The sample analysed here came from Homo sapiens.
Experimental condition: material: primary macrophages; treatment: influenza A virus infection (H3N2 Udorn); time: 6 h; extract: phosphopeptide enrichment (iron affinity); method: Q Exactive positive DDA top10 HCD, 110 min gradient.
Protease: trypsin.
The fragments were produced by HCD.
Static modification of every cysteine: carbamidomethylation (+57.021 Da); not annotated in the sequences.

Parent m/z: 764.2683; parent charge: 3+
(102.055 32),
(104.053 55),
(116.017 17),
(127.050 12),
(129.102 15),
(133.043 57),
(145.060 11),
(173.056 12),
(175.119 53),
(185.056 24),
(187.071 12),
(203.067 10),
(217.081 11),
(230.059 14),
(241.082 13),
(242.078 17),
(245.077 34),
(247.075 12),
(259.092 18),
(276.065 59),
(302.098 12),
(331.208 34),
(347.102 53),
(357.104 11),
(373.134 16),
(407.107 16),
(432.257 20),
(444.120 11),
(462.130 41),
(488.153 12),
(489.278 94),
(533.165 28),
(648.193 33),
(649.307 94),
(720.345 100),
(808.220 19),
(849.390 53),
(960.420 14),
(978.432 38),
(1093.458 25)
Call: CDADADCMDGSDEEACGTGVR 0.99
Modifications: only the fixed ones
Mass error: -2.1 ppm
Protein match: Prolow-density lipoprotein receptor-related protein 1 (LRP1, Q07954)
Organism: Homo sapiens
Measured neutral mass: 2289.783 Da
Fragment assignments: 720.345 y7, 489.278 y5, 649.307 y6, 276.065 b2, 133.043 a1, 104.053 imm M, 175.119 y1, 849.390 y8, 347.102 b3, 462.130 b4, 978.432 y9, 331.208 y3, 245.077 internal DE, 648.193 b6, 102.055 imm E, 533.165 b5, 1093.458 y10, 185.056 internal SD-H2O, 432.257 y4, 808.220 b7, 259.092 internal EE, 373.134 internal DADA, 407.107 internal DCM, 960.420 y9-H2O, 241.082 internal EE-H2O, 247.075 internal MD, 187.071 internal DA, 302.098 internal DAD, 127.050 internal GS-H2O, 173.056 internal DG, 217.081 internal DE-CO, 444.120 b4-H2O, 145.060 internal GS, 203.067 internal SD